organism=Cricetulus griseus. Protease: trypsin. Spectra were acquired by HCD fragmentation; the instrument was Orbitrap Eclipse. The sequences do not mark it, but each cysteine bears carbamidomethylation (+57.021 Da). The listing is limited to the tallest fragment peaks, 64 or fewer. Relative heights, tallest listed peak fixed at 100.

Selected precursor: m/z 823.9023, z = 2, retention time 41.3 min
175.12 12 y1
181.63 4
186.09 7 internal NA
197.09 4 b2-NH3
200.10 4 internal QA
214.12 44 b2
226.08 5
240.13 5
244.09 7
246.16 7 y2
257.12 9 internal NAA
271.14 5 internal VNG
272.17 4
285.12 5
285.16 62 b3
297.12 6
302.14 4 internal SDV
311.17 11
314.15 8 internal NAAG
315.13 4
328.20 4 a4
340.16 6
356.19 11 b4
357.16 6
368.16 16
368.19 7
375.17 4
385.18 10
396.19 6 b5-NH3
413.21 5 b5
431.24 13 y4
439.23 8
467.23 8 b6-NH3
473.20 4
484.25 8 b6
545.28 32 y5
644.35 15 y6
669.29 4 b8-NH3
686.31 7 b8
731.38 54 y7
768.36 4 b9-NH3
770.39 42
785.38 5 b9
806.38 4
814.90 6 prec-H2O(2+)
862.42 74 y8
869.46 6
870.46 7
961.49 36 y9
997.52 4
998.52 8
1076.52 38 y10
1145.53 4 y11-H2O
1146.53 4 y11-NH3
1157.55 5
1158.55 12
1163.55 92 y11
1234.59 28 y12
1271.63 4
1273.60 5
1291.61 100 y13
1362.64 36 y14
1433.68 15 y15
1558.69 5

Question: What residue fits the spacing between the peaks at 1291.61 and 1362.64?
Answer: The spacing comes out at 71.03. That corresponds to alanine (A), residue mass 71.04.

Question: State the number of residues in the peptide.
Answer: Length: 17 residues.

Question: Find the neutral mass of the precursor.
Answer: The value is 1645.790 Da, the product of (m/z − 1.00728) and 2.

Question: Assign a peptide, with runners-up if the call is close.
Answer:
* VNAAGASDVMSVNGQAR | 0.99

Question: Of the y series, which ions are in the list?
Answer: y1, y2, y4, y5, y6, y7, y8, y9, y10, y11, y12, y13, y14 and y15.

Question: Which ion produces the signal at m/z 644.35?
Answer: The peak at m/z 644.35 is the ion y6, which here means the last 6 residues (VNGQAR), charge 1+.

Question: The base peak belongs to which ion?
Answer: Ion: y13. m/z: 1291.61. Corresponds to the last 13 residues (GASDVMSVNGQAR), charge 1+.